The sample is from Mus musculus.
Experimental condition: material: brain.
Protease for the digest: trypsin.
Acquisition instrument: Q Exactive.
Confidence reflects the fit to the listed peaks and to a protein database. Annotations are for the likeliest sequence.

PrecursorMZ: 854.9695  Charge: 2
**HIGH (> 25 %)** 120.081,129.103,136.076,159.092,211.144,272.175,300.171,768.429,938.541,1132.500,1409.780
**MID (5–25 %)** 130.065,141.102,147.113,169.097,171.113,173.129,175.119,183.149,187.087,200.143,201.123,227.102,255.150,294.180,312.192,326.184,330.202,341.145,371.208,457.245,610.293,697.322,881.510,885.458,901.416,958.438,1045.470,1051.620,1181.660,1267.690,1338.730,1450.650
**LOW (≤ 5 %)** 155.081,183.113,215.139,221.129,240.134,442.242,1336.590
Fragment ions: 147.113 (y1 +K) | 294.180 (y2 +F) | 457.245 (y3 +Y) | 768.429 (y6 +PTI) | 881.510 (y7 +I) | 938.541 (y8 +G) | 1051.620 (y9 +L) | 1267.690 (y11 +SE) | 1338.730 (y12 +A) | 1409.780 (y13 +A) | 300.171 (b2 +WI) | 371.208 (b3 +A) | 442.242 (b4 +A) | 129.103 (y1-18) | 272.175 (a2) | 171.113 (int. LG) | 183.149 (int. IP-28) | 211.144 (int. IP) | 215.139 (int. TI) | 312.192 (int. IPT) | 120.081 (imm(F)) | 136.076 (imm(Y)) | 159.092 (imm(W))
Rank 1: WIAASELGIPTIYFK
Confidence: almost certain
Elemental formula: C84H125N17O21
Precursor mass error: +0.5 ppm
Backbone bonds with an ion: 10 of 14
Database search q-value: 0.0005
Taxon: Mus musculus
Neutral mass: 1707.924 Da